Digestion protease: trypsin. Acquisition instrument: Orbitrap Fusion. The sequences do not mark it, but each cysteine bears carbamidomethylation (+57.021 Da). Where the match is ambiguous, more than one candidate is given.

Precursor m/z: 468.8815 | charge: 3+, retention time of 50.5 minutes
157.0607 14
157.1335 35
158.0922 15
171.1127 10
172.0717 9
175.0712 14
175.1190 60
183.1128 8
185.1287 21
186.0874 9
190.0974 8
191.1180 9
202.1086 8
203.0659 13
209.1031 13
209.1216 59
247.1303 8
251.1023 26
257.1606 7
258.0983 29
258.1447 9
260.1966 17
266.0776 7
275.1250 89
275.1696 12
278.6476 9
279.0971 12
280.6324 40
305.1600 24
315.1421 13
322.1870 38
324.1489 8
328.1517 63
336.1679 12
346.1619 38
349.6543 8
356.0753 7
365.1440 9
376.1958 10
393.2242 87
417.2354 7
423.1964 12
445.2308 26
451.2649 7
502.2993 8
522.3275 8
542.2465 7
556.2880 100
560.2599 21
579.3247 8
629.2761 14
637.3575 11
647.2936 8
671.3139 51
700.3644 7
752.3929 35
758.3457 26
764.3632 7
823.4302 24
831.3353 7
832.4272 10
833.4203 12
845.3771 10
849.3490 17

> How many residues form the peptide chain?
The peptide has 12 residues.

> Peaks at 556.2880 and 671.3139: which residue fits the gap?
A difference of 115.0259 is observed; it matches aspartate (D), residue mass 115.0269.

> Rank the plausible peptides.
{"HHAVDSSDYAFR": "99%"}

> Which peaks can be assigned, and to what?
157.06: internal SS-H2O, 158.09: y1-NH3, 171.11: internal AV, 175.07: internal SS, 175.12: y1, 203.07: internal DS, 209.10: internal HA, 247.13: a2, 251.10: internal DY-CO, 275.13: b2, 278.65: y4++, 279.10: internal DY, 280.63: b5++, 305.16: y2-NH3, 315.14: b6-H2O++, 322.19: y2, 324.15: b6++, 328.15: b3-H2O, 346.16: b3, 376.20: y3-NH3, 393.22: y3, 417.24: a4, 423.20: y7++, 445.23: b4, 542.25: b5-H2O, 556.29: y4, 560.26: b5, 629.28: b6-H2O, 647.29: b6, 671.31: y5, 758.35: y6, 831.34: b8-H2O, 845.38: y7, 849.35: b8